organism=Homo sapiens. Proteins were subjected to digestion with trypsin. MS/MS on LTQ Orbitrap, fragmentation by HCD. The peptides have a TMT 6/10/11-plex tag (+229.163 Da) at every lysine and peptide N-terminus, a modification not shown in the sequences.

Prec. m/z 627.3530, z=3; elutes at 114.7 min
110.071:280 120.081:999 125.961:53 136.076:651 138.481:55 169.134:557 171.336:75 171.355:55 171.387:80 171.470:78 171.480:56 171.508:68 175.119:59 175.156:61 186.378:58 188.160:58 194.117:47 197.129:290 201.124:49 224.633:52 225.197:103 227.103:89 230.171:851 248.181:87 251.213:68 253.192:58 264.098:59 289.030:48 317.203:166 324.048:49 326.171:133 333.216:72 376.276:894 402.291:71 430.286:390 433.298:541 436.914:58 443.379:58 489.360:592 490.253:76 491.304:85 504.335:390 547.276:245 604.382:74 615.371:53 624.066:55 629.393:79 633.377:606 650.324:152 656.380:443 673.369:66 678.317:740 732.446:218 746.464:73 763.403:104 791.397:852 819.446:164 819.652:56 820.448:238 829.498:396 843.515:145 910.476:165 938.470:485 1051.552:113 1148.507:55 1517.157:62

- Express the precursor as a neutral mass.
  The neutral mass is 1879.037 Da, from (m/z − 1.00728) × 3.

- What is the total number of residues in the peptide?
  Its length is 13 residues.

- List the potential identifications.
  MEGMLFLPVEAGK
Confidence: confident
Next best: n/a

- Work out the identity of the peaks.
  [(376.276, "y1"), (433.298, "y2"), (504.335, "y3"), (633.377, "y4"), (732.446, "y5"), (829.498, "y6"), (490.253, "b2"), (547.276, "b3"), (678.317, "b4"), (791.397, "b5"), (938.470, "b6"), (1051.552, "b7"), (615.371, "y4-H2O"), (333.216, "a1"), (650.324, "a4"), (763.403, "a5"), (910.476, "a6"), (169.134, "int. PV-CO"), (197.129, "int. PV"), (326.171, "int. PVE"), (120.081, "F immonium"), (230.171, "tag ion")]

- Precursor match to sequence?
  The m/z should be 627.3524 in theory, so the error is +1.0 ppm.

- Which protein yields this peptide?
  Treslin (TICRR, Q7Z2Z1), residues 302 to 314.

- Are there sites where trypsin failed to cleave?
  No.

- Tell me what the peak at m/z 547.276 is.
  Ion b3 is the peak at m/z 547.276: the first 3 residues (MEG), charge 1+.